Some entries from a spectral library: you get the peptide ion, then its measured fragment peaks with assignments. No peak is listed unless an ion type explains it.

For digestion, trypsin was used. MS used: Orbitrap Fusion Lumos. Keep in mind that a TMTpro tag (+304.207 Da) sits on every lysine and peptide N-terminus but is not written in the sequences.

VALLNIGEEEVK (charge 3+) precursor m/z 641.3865
187.071 (7) = int(GE)
228.134 (11) = int(LN)
241.082 (4) = int(EE-H2O)
259.092 (10) = int(EE)
305.215 (7) = whole tag
316.113 (7) = int(GEE)
404.282 (14) = b1
451.320 (100) = y1
475.319 (27) = b2
550.387 (45) = y2
560.408 (5) = a3
588.403 (78) = b3
661.421 (4) = y3-H2O
679.429 (25) = y3
701.488 (50) = b4
787.538 (6) = a5
790.462 (5) = y4-H2O
808.474 (14) = y4
815.529 (85) = b5
928.612 (13) = b6
937.518 (5) = y5
994.533 (16) = y6
1114.678 (5) = b8
Probability: 0.99